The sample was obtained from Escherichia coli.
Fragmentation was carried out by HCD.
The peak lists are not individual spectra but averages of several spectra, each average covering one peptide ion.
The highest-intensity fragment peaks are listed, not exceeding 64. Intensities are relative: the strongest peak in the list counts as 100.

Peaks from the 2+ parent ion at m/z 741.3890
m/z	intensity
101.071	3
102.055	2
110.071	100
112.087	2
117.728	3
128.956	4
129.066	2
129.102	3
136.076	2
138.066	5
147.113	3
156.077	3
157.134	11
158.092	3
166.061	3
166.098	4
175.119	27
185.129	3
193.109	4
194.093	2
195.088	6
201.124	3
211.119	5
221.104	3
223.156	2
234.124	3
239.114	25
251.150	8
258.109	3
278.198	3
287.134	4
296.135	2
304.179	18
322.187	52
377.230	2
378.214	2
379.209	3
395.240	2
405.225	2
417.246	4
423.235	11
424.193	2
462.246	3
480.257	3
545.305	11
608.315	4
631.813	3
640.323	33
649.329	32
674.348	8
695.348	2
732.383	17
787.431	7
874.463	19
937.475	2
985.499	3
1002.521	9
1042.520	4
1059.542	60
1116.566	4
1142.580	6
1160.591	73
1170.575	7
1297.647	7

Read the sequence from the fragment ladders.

The precursor ion (m/z 741.3890, charge 2+) has a neutral mass of 1480.763 Da.

y series from the C-terminal end, starting value H2O + H+ (19.018):
y1 175.119: +156.101 = R
y3 417.246: +242.127 = a gap, perhaps E + L/I, or K + N
y4 545.305: +128.059 = Q
y5 674.348: +129.043 = E
y6 787.431: +113.083 = L/I
y7 874.463: +87.032 = S
y8 1002.521: +128.058 = Q
y9 1059.542: +57.021 = G
y10 1160.591: +101.049 = T
y11 1297.647: +137.056 = H
The gap from the last y ion to the whole peptide (MH+) is 184.12, which corresponds to a gap, perhaps A + L/I

b ions, from the N-terminus, starting at a proton (1.007):
b2 185.129: +184.122 = a gap, perhaps A + L/I
b3 322.187: +137.058 = H
b4 423.235: +101.048 = T
b5 480.257: +57.022 = G
b6 608.315: +128.058 = Q
b7 695.348: +87.033 = S
b9 937.475: +242.127 = a gap, perhaps E + L/I, or K + N

From these steps alone: (184.122 Da)HTGQSLEQ(242.127 Da)R. L = Leu or Ile.

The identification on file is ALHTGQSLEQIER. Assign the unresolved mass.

184.122: AL, 184.121 by calculation
242.127: IE, 242.127 by calculation
The peptide's calculated mass is 1480.763 Da.

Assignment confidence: 99%
Fragment assignments:
m/z 101.07: Q immonium
m/z 102.06: E immonium
m/z 110.07: H immonium
m/z 112.09: R-NH3 immonium
m/z 157.13: a2
m/z 158.09: y1-NH3
m/z 175.12: y1
m/z 185.13: b2
m/z 201.12: int. SL
m/z 211.12: int. HT-CO
m/z 221.10: int. HT-H2O
m/z 223.16: int. LH-CO
m/z 239.11: int. HT
m/z 251.15: int. LH
m/z 258.11: int. EQ
m/z 287.13: y2-NH3
m/z 296.14: int. HTG
m/z 304.18: b3-H2O
m/z 322.19: b3
m/z 395.24: a4
m/z 405.23: b4-H2O
m/z 417.25: y3
m/z 423.24: b4
m/z 424.19: int. HTGQ
m/z 462.25: b5-H2O
m/z 480.26: b5
m/z 545.31: y4
m/z 608.32: b6
m/z 640.32: y11-H2O++
m/z 649.33: y11++
m/z 674.35: y5
m/z 695.35: b7
m/z 732.38: prec-H2O++
m/z 787.43: y6
m/z 874.46: y7
m/z 937.48: b9
m/z 985.50: y8-NH3
m/z 1002.52: y8
m/z 1042.52: y9-NH3
m/z 1059.54: y9
m/z 1142.58: y10-H2O
m/z 1160.59: y10
m/z 1297.65: y11